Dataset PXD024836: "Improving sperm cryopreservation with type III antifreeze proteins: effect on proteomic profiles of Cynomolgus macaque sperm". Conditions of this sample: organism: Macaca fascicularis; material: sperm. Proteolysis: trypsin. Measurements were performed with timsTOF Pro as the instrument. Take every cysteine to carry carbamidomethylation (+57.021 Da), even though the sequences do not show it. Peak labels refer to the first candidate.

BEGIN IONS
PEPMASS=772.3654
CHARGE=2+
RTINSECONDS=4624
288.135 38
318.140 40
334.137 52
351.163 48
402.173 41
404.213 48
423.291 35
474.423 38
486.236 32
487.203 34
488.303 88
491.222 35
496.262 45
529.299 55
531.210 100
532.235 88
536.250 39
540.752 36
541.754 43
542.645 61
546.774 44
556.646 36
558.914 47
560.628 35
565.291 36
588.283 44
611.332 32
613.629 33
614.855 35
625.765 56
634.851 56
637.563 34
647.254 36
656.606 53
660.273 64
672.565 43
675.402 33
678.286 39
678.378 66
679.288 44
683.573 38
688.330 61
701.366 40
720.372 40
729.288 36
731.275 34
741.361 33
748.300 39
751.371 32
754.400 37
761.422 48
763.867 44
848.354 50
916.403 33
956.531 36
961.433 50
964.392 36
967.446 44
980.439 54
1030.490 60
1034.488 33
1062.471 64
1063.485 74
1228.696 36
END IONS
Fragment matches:
531.210 → b4+
1063.485 → b9-NH3+
678.378 → y6+
1062.471 → b9-H2O+
660.273 → b5-H2O+
334.137 → y3-NH3+
848.354 → b7-H2O+
961.433 → b8-H2O+
761.422 → y7-H2O+
351.163 → y3+
763.867 → precursor-NH3++
402.173 → b3+
748.300 → b6-NH3+
678.286 → b5+
565.291 → y5+
Rank 1: WSQEFSTLTLGQF
Confidence: almost certain, 99%
Next best: none close
PTMs: none; Chemical formula: C72H102N16O22; Calculated monoisotopic mass: 1542.7355 Da; Share of listed intensity explained: 28%; Bonds covered: 6 of 12; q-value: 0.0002; Measured neutral mass: 1542.716 Da; Cleavage: one end was not made by the enzyme